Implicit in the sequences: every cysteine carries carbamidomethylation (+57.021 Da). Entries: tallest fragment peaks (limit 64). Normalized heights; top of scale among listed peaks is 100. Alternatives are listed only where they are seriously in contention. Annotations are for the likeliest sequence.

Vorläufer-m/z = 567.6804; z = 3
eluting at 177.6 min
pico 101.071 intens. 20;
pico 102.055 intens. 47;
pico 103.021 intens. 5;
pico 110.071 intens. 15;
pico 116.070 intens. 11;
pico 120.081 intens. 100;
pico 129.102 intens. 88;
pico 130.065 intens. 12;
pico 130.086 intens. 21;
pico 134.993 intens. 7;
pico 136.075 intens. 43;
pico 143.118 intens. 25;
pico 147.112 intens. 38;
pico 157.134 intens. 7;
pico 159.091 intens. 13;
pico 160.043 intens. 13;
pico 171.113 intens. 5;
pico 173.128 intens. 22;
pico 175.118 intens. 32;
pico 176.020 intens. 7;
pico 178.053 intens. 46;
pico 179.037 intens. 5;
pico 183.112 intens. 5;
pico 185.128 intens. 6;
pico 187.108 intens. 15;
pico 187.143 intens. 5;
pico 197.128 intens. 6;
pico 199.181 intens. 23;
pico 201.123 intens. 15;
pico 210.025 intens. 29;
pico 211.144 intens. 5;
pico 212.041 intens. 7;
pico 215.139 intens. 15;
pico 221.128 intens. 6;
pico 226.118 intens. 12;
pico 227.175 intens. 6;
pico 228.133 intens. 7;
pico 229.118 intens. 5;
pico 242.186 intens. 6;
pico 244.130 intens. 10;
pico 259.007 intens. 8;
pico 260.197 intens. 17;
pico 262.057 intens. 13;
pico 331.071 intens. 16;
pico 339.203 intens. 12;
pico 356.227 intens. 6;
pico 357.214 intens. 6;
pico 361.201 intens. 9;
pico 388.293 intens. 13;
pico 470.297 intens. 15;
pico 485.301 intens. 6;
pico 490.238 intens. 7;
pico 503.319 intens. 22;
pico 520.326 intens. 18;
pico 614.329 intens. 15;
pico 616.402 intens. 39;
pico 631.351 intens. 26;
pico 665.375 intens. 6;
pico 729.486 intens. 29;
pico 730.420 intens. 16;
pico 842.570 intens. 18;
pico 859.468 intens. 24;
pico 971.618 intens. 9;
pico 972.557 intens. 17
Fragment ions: 120.08 Imm-F, 129.10 y1-H2O, 102.06 Imm-E, 616.40 y5, 147.11 y1, 729.49 y6, 631.35 b5, 859.47 b7, 503.32 y4, 130.09 y1-NH3, 101.07 Imm-Q, 842.57 y7, 972.56 b8, 260.20 y2, 730.42 b6, 614.33 b5-NH3, 470.30 internal LLDK, 388.29 y3, 339.20 b3-NH3, 971.62 y8, 242.19 b2, 357.21 internal LDK, 356.23 b3, 485.30 y4-H2O
Sequence: KLNFQVELLLDKLK [99%]
Mods: none
Chemical formula: C80H137N19O21
Monoisotopic mass: 1700.0236 Da
Matched intensity: 54%
Source protein: Integrin alpha-V (ITGAV, P06756)
Residues: 520-533
Order taken from the database: K1-L2, F4-Q5

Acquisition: Organisms in this study: Homo sapiens and Mus musculus. Recorded for this sample: material: iPSC-derived cardiomyocytes; time: day 13 of differentiation; extract: mitochondria-enriched protein extract. Protease for the digest: trypsin. Mass spectrometer used: Q Exactive.